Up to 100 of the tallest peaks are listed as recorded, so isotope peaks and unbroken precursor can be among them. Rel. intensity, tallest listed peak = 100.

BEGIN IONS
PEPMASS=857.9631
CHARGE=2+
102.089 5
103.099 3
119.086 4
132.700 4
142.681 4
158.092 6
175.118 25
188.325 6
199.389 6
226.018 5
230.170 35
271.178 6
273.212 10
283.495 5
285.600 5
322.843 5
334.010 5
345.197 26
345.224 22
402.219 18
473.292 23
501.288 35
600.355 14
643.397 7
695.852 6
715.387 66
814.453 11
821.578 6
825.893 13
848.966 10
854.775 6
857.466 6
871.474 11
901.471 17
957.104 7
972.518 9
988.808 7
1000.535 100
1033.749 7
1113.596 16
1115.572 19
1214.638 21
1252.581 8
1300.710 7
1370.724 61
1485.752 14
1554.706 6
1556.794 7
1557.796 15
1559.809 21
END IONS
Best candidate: [+229.1629]-DGVVDVGELQEGLR
Reliability: 99%
Close rivals: none
PTMs: a TMT 6/10/11-plex tag on the N-terminus | Molecular formula: C70[13C]4H124N19[15N]O26 | Precursor mass error: +0.9 ppm | Bond coverage: 10 of 13 | Protein: Mitochondrial adenyl nucleotide antiporter SLC25A24 (A0A8C0MNW1) | Observed mass: 1713.912 Da | Stretches of unproven order: E8-L9, Q10-E11, G12-L13
Fragment annotation:
  158.092 y1-NH3
  175.118 y1
  230.170 whole tag
  271.178 y2-NH3
  345.197 b1
  345.224 y3
  402.219 b2
  473.292 a3
  501.288 b3
  600.355 b4
  715.387 b5
  814.453 b6
  848.966 precursor-H2O²⁺
  871.474 b7
  901.471 y8
  1000.535 y9
  1113.596 b9
  1115.572 y10
  1214.638 y11

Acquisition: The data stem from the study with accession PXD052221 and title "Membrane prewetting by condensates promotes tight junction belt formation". Sample: Canis lupus familiaris. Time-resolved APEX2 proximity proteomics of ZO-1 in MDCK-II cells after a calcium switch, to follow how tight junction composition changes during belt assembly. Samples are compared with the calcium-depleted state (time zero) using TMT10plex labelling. Experimental condition: strain: MDCK-II. Proteins were proteolysed with trypsin. Instrument | Orbitrap Fusion Lumos.